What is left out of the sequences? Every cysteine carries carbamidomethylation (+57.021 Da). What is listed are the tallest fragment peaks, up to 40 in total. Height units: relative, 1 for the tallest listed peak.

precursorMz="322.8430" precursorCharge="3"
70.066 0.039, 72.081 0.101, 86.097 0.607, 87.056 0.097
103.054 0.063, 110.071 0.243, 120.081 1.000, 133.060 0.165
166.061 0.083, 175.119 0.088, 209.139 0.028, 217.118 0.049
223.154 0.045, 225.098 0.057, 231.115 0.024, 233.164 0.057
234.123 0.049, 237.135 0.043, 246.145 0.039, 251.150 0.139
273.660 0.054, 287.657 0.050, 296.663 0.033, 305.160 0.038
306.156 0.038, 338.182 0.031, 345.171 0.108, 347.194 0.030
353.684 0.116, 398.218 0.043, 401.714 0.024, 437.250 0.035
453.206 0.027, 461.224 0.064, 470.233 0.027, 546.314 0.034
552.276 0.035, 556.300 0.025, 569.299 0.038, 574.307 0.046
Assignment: FIHVSHLN 0.98
Molecular formula: C45H67N13O11
Theoretical neutral mass: 965.5083 Da
Error: -1.2 ppm
Cleavages seen: 5 of 7
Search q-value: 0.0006
Protein: NADH dehydrogenase [ubiquinone] 1 alpha subcomplex subunit 9, mitochondrial (Ndufa9, Q9DC69)
Position in protein: 164-171
Measured neutral mass: 965.507 Da
Residues the ladder does not order: F1-I2, S5-H6
Matched peaks:
| m/z | ion |
|---|---|
| 133.060 | y1 |
| 246.145 | y2 |
| 470.233 | y4 |
| 569.299 | y5 |
| 353.684 | y6++ |
| 398.218 | b3 |
| 453.206 | y4-NH3 |
| 552.276 | y5-NH3 |
| 345.171 | y6-NH3++ |
| 401.714 | y7-NH3++ |
| 233.164 | a2 |
| 209.139 | int HV-CO |
| 223.154 | int IH-CO |
| 225.098 | int SH |
| 237.135 | int HV |
| 251.150 | int IH |
| 338.182 | int SHL |
| 437.250 | int IHVS |
| 461.224 | int HVSH |
| 72.081 | immonium V |
| 86.097 | immonium L/I |
| 87.056 | immonium N |
| 110.071 | immonium H |
| 120.081 | immonium F |

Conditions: Biological source: Mus musculus. Experimental condition: genotype: wild type. The enzyme used for digestion was trypsin. Note that the data were acquired on Q Exactive Plus with HCD fragmentation.